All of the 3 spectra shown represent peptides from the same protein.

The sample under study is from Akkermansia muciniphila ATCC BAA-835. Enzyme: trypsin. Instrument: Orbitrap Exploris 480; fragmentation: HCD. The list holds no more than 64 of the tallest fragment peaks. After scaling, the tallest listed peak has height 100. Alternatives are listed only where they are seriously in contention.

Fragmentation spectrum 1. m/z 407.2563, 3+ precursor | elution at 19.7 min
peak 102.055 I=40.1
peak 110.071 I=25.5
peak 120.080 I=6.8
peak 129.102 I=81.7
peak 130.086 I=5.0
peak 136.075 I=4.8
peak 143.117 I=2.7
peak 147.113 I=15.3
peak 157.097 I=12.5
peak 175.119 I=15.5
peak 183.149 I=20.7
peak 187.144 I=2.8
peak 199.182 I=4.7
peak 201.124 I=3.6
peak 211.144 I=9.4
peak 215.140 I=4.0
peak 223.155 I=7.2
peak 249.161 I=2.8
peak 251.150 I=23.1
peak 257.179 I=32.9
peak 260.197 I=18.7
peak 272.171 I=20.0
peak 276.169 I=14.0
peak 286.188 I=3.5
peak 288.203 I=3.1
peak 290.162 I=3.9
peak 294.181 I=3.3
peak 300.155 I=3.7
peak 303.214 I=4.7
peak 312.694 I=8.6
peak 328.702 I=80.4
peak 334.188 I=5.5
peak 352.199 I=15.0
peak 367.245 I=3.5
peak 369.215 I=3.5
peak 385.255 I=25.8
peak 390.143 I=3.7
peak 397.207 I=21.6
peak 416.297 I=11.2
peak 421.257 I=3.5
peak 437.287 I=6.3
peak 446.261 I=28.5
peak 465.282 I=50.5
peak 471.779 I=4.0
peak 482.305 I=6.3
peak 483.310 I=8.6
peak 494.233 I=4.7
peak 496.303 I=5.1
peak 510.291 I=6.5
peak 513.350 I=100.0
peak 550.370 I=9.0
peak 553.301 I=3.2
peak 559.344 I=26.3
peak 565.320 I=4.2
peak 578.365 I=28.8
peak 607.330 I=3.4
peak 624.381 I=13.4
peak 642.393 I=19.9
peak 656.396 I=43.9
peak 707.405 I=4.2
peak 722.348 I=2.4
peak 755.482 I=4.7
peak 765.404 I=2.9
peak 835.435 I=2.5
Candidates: {"HLTLLEPIRK": "99%"}
Peak annotations:
- 102.055: imm E
- 110.071: imm H
- 129.102: y1-H2O
- 130.086: y1-NH3
- 147.113: y1
- 223.155: a2
- 251.150: b2
- 257.179: y4^2
- 286.188: y2-NH3
- 303.214: y2
- 312.694: y5-H2O^2
- 334.188: b3-H2O
- 352.199: b3
- 367.245: internal PIR
- 416.297: y3
- 437.287: a4
- 465.282: b4
- 513.350: y4
- 550.370: a5
- 578.365: b5
- 624.381: y5-H2O
- 642.393: y5
- 707.405: b6
- 755.482: y6

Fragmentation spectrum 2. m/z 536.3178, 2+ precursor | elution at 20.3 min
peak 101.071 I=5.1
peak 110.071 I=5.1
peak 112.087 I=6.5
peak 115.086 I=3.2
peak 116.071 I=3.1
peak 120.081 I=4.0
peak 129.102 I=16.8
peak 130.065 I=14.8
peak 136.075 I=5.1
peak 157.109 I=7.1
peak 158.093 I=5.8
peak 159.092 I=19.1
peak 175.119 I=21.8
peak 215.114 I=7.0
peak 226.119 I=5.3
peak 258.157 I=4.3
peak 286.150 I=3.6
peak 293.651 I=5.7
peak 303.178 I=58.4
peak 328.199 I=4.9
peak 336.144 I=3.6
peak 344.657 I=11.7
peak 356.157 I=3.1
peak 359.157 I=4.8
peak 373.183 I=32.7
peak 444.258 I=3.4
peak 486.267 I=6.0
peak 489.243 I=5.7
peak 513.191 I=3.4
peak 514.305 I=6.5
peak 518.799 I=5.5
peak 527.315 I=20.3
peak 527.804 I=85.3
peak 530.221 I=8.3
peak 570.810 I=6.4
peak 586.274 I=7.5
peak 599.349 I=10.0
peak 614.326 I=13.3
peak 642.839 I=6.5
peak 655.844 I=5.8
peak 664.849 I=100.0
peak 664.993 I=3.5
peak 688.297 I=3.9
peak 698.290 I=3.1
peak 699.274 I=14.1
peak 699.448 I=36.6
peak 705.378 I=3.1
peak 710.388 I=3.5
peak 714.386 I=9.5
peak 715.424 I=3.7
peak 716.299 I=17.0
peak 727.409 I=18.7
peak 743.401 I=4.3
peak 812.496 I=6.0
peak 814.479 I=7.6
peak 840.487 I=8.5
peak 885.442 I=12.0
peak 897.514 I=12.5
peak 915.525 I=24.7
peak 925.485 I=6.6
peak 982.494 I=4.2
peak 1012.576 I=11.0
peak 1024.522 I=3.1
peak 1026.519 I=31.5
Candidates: {"RTDILQIGR": "99%"}
Peak annotations:
- 101.071: imm Q
- 112.087: imm R-NH3
- 157.109: y1-H2O
- 158.093: y1-NH3
- 175.119: y1
- 215.114: y2-NH3
- 258.157: b2
- 328.199: y3-NH3
- 356.157: b3-NH3
- 373.183: b3
- 486.267: b4
- 527.315: prec-H2O^2
- 527.804: prec-NH3^2
- 599.349: b5
- 699.448: y6
- 710.388: b6-NH3
- 727.409: b6
- 812.496: a7
- 814.479: y7
- 840.487: b7
- 897.514: b8
- 915.525: y8
Probable co-eluting peptide: DKDGNWVTSVRPTTPADQR/4 at m/z 536.52, with y2 303.178, b3 359.157, y4 489.243, b5 530.221, b6 716.299, y8 885.442

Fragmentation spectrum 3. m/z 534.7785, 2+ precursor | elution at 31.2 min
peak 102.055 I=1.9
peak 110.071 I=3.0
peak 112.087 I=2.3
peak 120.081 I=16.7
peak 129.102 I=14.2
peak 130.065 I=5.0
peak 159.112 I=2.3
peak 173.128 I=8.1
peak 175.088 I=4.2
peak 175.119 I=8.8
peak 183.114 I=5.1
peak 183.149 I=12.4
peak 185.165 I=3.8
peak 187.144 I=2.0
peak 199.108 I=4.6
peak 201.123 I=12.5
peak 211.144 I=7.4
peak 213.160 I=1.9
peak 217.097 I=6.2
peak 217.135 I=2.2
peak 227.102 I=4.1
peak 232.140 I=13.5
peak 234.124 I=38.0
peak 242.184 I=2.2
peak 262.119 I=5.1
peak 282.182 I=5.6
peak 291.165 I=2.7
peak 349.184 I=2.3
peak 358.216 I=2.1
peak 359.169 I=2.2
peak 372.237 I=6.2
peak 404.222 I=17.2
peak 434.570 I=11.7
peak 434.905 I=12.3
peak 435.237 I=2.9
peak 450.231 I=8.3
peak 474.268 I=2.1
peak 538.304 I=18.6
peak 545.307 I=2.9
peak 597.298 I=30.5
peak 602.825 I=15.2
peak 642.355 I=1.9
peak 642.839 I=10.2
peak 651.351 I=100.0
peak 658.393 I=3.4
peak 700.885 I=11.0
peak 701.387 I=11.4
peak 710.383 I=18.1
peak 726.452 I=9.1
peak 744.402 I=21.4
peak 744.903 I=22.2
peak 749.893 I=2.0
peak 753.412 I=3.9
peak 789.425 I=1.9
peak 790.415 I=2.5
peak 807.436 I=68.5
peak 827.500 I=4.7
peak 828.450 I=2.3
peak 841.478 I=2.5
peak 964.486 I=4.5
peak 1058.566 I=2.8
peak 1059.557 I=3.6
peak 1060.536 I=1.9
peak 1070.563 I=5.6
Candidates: {"NFPLFTSSR": "99%"}
Peak annotations:
- 112.087: imm R-NH3
- 120.081: imm F
- 175.119: y1
- 234.124: a2
- 262.119: b2
- 349.184: y3
- 359.169: b3
- 404.222: y7^2
- 450.231: y4
- 597.298: y5
- 710.383: y6
- 789.425: y7-H2O
- 790.415: y7-NH3
- 807.436: y7

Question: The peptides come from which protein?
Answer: Glycosyltransferase family 1 protein (Amuc_2085, B2UPL6).

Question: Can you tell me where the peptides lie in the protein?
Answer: HLTLLEPIRK (3-12), NFPLFTSSR (56-64), RTDILQIGR (157-165).

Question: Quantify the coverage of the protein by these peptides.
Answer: They cover 28 of 321 residues (9%).